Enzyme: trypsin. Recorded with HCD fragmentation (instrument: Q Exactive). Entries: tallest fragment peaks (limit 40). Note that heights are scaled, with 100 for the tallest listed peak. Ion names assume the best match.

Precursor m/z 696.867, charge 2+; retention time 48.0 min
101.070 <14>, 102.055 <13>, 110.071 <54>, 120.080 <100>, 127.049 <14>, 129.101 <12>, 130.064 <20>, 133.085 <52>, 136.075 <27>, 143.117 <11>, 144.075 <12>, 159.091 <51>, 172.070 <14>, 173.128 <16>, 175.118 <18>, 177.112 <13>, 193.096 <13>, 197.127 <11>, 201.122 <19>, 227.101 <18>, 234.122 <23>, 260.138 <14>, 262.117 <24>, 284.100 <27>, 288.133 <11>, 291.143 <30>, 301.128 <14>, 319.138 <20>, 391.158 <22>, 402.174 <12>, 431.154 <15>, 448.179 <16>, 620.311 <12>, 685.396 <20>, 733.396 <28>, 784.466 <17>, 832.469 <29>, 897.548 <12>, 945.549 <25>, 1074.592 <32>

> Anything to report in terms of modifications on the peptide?
Yes, it is modified: carbamidomethylation on the N-terminus.

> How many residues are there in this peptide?
Number of residues: 11.

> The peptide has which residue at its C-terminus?
Arginine (R)

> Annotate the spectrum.
175.118 y1 +R; 620.311 y5; 733.396 y6 +I; 832.469 y7 +V; 945.549 y8 +L; 1074.592 y9 +E; 172.070 b1 +[+57.0215]-N; 319.138 b2 +F; 448.179 b3 +E; 301.128 b2-H2O; 431.154 b3-NH3; 144.075 a1; 291.143 a2; 173.128 internal LS-CO; 201.122 internal LS; 102.055 imm E; 120.080 imm F

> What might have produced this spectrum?
[+57.0215]-NFELVINLSMR - highly likely

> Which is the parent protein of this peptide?
Multifunctional protein CAD (CAD, P27708), residues 1388 to 1398.